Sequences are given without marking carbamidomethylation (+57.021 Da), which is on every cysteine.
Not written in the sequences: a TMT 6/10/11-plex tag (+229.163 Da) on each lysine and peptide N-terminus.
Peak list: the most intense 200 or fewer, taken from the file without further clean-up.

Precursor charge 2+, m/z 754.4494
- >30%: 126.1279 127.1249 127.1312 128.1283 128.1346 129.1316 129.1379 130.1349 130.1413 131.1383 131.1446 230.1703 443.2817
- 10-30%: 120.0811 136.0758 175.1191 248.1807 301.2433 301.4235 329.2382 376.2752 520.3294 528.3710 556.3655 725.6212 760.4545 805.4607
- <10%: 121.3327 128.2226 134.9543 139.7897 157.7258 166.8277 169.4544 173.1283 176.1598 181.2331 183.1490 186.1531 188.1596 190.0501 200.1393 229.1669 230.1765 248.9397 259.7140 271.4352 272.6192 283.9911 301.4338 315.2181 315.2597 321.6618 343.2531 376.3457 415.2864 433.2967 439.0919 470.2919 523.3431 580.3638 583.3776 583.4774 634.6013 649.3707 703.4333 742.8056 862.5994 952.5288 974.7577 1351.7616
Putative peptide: VNIFGVESGK (0.99)
Bonds covered: 9 of 9
Source protein: Superkiller complex protein 8 (Skic8, Q9ERF3)
Neutral mass: 1506.884 Da
Order not fixed by the main ion series: none
Fragment matches: 230.1703: intact tag; 126.1279: reporter ion; 128.1346: reporter ion; 129.1316: reporter ion; 128.1283: reporter ion; 127.1312: reporter ion; 129.1379: reporter ion; 130.1413: reporter ion; 131.1446: reporter ion; 131.1383: reporter ion; 130.1349: reporter ion; 127.1249: reporter ion; 443.2817: b2; 376.2752: y1; 329.2382: b1; 120.0811: Imm-F; 301.2433: a1; 760.4545: b5; 528.3710: a3; 520.3294: y3; 556.3655: b3; 805.4607: y6; 649.3707: y4; 952.5288: y7; 703.4333: b4; 433.2967: y2; 415.2864: a2

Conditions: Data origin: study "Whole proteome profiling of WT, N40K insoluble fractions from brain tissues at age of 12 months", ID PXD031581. Origin (species): Mus musculus. Conditions of this sample: run type: fraction series; material: hippocampus; time: 12 months of age; extract: RIPA-insoluble fraction (8 M urea, 2% SDS); tmt mix: wild type and N40K transgenic; fraction: 28. The protease here was trypsin. Recorded with HCD fragmentation (instrument: Q Exactive HF).